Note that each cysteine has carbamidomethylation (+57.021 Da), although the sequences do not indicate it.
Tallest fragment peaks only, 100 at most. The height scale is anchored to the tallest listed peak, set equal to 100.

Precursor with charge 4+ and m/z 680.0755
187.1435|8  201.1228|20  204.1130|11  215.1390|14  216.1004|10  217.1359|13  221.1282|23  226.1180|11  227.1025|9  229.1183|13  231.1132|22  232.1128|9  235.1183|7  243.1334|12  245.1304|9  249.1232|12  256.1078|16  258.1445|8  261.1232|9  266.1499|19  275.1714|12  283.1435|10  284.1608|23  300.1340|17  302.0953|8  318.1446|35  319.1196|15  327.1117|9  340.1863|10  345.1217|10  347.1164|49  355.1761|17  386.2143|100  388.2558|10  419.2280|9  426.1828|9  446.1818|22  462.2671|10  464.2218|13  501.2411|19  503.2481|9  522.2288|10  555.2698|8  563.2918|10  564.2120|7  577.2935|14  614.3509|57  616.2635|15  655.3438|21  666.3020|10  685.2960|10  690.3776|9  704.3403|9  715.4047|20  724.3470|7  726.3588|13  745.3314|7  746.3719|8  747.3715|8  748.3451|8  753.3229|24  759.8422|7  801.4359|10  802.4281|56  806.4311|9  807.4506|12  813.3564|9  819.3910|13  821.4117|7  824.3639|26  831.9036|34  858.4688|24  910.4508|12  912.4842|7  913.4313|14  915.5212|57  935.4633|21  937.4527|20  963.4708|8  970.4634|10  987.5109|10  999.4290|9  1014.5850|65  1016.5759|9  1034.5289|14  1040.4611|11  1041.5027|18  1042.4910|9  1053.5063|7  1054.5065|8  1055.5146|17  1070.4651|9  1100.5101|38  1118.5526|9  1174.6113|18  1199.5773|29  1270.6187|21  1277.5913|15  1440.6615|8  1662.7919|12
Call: FTSICPSVYPASHAVYLAHDDPNR
Confidence: 0.99
Close rivals: none in contention
Modified residues: only the fixed ones | Elemental formula: C121H177N33O37S | Monoisotopic mass: 2716.2704 Da | Matched intensity: 34% | Bond coverage: 13 of 23 | Observed mass: 2716.273 Da
Ions assigned: a2 221.1282, b2-18 231.1132, b2 249.1232, internal-PSV-18 266.1499, internal-PSV 284.1608, b3-18 318.1446, internal-CPS-18 327.1117, internal-CPS 345.1217, y3 386.2143, internal-PASHA 464.2218, y4 501.2411, internal-PASHAV 563.2918, y5 616.2635, y12^2 704.3403, b13^2 724.3470, y6 753.3229, y7 824.3639, y15^2 831.9036, y16^2 913.4313, y8 937.4527, b19-18^2 1042.4910, y9 1100.5101, y10 1199.5773, y11 1270.6187, y15 1662.7919
Apparently also in the isolation window: WCVLSTPEIQK (2+, m/z 680.85): y2 275.1714, b2 347.1164, y3 388.2558, b3 446.1818, y5 614.3509, y7 802.4281, y9 1014.5850, y10 1174.6113

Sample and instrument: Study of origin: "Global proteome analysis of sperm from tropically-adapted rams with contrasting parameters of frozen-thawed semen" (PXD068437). Material from Ovis aries was analysed. Conditions of this sample: strain: hair sheep. Digestion enzyme: trypsin. For these measurements the instrument was Q Exactive Plus.